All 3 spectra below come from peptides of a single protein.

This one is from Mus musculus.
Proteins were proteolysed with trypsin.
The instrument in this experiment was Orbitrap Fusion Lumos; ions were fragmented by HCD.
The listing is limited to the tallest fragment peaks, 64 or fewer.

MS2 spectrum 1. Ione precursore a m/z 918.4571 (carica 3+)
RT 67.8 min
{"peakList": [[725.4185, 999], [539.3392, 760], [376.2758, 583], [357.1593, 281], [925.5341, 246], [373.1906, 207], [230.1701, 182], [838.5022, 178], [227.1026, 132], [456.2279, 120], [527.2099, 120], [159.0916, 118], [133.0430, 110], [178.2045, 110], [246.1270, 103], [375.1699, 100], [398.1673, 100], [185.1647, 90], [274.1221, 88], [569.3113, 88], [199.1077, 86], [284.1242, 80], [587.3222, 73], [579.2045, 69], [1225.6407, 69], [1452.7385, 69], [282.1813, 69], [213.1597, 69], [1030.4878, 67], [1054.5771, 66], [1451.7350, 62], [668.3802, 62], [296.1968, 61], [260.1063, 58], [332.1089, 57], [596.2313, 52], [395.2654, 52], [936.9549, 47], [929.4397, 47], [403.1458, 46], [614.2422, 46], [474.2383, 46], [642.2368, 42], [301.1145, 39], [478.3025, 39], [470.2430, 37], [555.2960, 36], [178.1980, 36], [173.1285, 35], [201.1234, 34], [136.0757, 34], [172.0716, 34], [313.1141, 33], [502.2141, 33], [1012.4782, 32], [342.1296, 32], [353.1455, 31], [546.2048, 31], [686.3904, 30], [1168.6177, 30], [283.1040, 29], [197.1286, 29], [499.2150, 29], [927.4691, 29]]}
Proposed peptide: LVC[Carbamidomethyl]LTVATDDVDPEGNESIWYK[TMT6plex]
Certainty: 95%
Peak labels: Imm-C(cam) (133.0430); Imm-Y (136.0757); Imm-W (159.0916); int. GN (172.0716); int. TV-CO (173.1285); a2 (185.1647); int. PE-CO (199.1077); int. TV (201.1234); b2 (213.1597); int. PE (227.1026); intact tag (230.1701); int. C[Carbamidomethyl]L-CO (246.1270); int. VC[Carbamidomethyl] (260.1063); int. C[Carbamidomethyl]L (274.1221); int. EGN-H2O (283.1040); int. PEG (284.1242); int. EGN (301.1145); int. TDD (332.1089); int. DPE (342.1296); int. C[Carbamidomethyl]LT-H2O (357.1593); b3 (373.1906); int. C[Carbamidomethyl]LT (375.1699); y1 (376.2758); int. PEGN (398.1673); int. ATDD (403.1458); int. VC[Carbamidomethyl]LT (474.2383); int. PEGNE (527.2099); y2 (539.3392); b5-H2O (569.3113); b5 (587.3222); int. PEGNES (614.2422); b6-H2O (668.3802); b6 (686.3904); y3 (725.4185); y4 (838.5022); y5 (925.5341); y6 (1054.5771); y7 (1168.6177); y8 (1225.6407); y10 (1451.7350); y10 isotope (1452.7385)

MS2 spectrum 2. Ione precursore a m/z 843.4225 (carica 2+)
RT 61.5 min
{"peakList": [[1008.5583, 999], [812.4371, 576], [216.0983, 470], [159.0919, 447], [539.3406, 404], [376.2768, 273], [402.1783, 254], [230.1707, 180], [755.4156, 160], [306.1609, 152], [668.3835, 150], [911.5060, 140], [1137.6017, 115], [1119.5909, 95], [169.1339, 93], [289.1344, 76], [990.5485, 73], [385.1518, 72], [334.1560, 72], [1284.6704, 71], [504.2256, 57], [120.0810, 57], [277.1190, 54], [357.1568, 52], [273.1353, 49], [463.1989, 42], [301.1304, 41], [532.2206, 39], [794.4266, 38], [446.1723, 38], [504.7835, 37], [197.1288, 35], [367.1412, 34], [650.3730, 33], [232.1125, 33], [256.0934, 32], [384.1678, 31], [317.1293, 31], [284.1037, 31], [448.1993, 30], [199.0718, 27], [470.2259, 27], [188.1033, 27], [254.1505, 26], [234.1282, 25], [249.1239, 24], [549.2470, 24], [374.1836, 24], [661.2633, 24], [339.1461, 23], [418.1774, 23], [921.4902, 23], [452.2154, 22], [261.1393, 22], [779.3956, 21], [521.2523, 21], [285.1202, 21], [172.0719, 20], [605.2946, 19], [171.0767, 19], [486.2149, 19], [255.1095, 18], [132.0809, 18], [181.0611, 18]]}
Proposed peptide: TNWFEPVGSEYK[TMT6plex]
Certainty: 99%
Peak labels: Imm-F (120.0810); Imm-W (159.0919); int. PV-CO (169.1339); a2 (188.1033); int. PV (197.1288); b2-NH3 (199.0718); b2 (216.0983); intact tag (230.1707); int. FE-CO (249.1239); int. PVG (254.1505); int. NW-CO (273.1353); int. FE (277.1190); int. NW (301.1304); int. WF-CO (306.1609); int. WF (334.1560); a3 (374.1836); y1 (376.2768); b3-H2O (384.1678); b3-NH3 (385.1518); b3 (402.1783); int. NWF (448.1993); int. WFE (463.1989); int. PVGSE (470.2259); y7²⁺ (504.7835); a4 (521.2523); b4-NH3 (532.2206); y2 (539.3406); b4 (549.2470); y3-H2O (650.3730); b5-NH3 (661.2633); y3 (668.3835); y4 (755.4156); y5-H2O (794.4266); y5 (812.4371); y6 (911.5060); y7-H2O (990.5485); y7 (1008.5583); y8-H2O (1119.5909); y8 (1137.6017); y9 (1284.6704)

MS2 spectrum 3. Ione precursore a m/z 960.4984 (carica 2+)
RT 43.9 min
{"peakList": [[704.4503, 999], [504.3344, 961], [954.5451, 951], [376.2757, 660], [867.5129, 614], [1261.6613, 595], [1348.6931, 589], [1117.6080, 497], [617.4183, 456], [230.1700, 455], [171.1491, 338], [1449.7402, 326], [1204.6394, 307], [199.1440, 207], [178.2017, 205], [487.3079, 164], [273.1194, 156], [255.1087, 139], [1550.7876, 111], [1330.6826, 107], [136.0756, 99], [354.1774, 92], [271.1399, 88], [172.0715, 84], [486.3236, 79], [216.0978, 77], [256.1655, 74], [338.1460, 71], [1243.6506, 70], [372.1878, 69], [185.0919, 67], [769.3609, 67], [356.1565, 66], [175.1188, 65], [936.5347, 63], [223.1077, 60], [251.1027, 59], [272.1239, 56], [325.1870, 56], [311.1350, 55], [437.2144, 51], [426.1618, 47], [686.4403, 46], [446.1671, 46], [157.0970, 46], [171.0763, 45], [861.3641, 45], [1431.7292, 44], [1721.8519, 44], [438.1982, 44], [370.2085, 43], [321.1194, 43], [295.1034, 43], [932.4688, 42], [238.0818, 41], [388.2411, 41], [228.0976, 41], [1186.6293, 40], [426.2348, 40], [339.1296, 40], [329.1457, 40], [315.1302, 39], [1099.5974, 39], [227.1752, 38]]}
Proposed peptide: VVGNTTSGSYSYSIQK[TMT6plex]
Certainty: 99%
Peak labels: Imm-Y (136.0756); int. VG (157.0970); a2 (171.1491); int. GN (172.0715); b2 (199.1440); int. NT (216.0978); int. SY-CO (223.1077); intact tag (230.1700); int. SY (251.1027); int. GNT-H2O (255.1087); b3 (256.1655); int. VGN (271.1399); int. GNT (273.1194); b4 (370.2085); int. VGNT (372.1878); y1 (376.2757); y2-H2O (486.3236); y2-NH3 (487.3079); y2 (504.3344); y3 (617.4183); y4-H2O (686.4403); y4 (704.4503); y5 (867.5129); y6-H2O (936.5347); y6 (954.5451); y7-H2O (1099.5974); y7 (1117.6080); y8-H2O (1186.6293); y8 (1204.6394); y9-H2O (1243.6506); y9 (1261.6613); y10-H2O (1330.6826); y10 (1348.6931); y11-H2O (1431.7292); y11 (1449.7402); y12 (1550.7876); y14 (1721.8519)

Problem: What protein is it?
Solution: Dimethylglycine dehydrogenase, mitochondrial (Dmgdh, Q9DBT9).

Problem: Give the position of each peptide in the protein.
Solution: TNWFEPVGSEYK (505-516), LVCLTVATDDVDPEGNESIWYK (765-786), VVGNTTSGSYSYSIQK (789-804).

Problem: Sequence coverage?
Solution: Covered residues: 50/869 (6%).